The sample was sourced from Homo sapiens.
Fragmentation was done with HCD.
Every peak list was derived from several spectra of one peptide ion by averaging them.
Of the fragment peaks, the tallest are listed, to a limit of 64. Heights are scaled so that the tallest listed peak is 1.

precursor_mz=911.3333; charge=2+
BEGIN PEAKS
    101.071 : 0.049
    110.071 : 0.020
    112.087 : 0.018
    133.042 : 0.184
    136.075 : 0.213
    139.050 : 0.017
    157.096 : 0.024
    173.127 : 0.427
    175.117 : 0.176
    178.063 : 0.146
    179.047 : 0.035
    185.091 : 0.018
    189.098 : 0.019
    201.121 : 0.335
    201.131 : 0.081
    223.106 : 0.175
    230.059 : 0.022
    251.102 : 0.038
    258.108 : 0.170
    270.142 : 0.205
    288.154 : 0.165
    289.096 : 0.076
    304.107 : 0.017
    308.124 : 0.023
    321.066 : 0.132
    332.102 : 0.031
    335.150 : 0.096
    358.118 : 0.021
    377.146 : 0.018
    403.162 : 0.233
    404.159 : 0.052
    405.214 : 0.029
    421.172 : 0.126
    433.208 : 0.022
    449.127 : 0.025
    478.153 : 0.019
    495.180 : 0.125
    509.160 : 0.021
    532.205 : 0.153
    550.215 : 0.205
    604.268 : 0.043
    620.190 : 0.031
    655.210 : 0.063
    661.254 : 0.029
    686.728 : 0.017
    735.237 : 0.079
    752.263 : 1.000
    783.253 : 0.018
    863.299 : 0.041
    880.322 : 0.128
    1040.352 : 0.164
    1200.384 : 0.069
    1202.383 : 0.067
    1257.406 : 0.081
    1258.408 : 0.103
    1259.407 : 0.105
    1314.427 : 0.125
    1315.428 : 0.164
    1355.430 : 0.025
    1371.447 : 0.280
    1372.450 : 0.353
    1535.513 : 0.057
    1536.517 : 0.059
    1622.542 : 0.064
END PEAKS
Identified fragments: 175.117 is y1 +R; 335.150 is y2 +C(+57.02); 495.180 is y3 +C(+57.02); 655.210 is y4 +C(+57.02); 752.263 is y5 +P; 880.322 is y6 +Q; 1040.352 is y7 +C(+57.02); 1200.384 is y8 +C(+57.02); 1257.406 is y9 +G; 1314.427 is y10 +G; 1371.447 is y11 +G; 201.121 is b2 +SL; 288.154 is b3 +S; 478.153 is y3-NH3; 735.237 is y5-NH3; 863.299 is y6-NH3; 270.142 is b3-H2O; 433.208 is b4-H2O; 604.268 is b7-H2O; 173.127 is a2; 223.106 is int(SY-CO); 251.102 is int(SY); 289.096 is int(C(+57.02)Q); 308.124 is int(SYG); 321.066 is int(C(+57.02)C(+57.02)); 332.102 is int(GGGC(+57.02)); 449.127 is int(C(+57.02)C(+57.02)Q); 101.071 is imm(Q); 112.087 is imm(R-NH3); 133.042 is imm(C(cam)); 136.075 is imm(Y); 1258.408 is y9 13C; 1259.407 is y9 13C2; 1315.428 is y10 13C; 1372.450 is y11 13C
Rank 1: SLSYGGGC(+57.02)C(+57.02)QPC(+57.02)C(+57.02)C(+57.02)R
Confidence: secure, 99%
Calculated mass: 1820.6521 Da
Order taken from the database: S1-L2